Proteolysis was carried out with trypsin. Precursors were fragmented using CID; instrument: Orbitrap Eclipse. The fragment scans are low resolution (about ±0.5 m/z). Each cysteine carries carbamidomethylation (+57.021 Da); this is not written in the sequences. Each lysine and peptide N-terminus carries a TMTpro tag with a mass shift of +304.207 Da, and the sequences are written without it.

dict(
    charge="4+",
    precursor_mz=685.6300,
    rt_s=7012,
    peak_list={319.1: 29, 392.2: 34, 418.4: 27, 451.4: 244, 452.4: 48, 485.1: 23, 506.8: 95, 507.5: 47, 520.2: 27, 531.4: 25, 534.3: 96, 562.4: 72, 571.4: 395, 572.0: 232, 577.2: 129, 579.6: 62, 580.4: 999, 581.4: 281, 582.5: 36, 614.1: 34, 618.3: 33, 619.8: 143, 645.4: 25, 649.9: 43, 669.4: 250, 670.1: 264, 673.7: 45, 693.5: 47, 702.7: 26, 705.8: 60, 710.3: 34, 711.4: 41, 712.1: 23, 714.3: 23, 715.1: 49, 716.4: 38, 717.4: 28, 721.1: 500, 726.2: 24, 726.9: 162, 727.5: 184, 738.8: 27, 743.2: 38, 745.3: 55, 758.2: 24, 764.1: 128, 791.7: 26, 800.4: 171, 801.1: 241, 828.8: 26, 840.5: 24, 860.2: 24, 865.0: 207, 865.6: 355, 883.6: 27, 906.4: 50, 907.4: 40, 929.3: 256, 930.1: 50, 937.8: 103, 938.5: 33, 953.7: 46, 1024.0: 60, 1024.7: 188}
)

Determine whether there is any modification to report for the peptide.
Yes: oxidation to kynurenine on W12.

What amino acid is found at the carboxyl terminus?
It is lysine (K).

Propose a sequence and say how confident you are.
STSKEPVDFEQW[Trp->Kynurenin]IEK, high, 90%

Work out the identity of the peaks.
580.4 y2 or b3; 721.1 y12^3+; 571.4 b5^2+; 929.3 b11^2+; 669.4 b7^2+; 451.4 y1; 800.4 b9^2+ or y10^2+; 726.9 b8^2+; 619.8 b6^2+; 506.8 b4^2+ or y5^2+; 452.4 y1 13C; 693.5 y3; 392.2 b1; 883.6 y4

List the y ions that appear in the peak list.
y1, y3, y4 and y12.

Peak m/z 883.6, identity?
At m/z 883.6 the ion is y4, which denotes the last 4 residues (WIEK), charge 1+.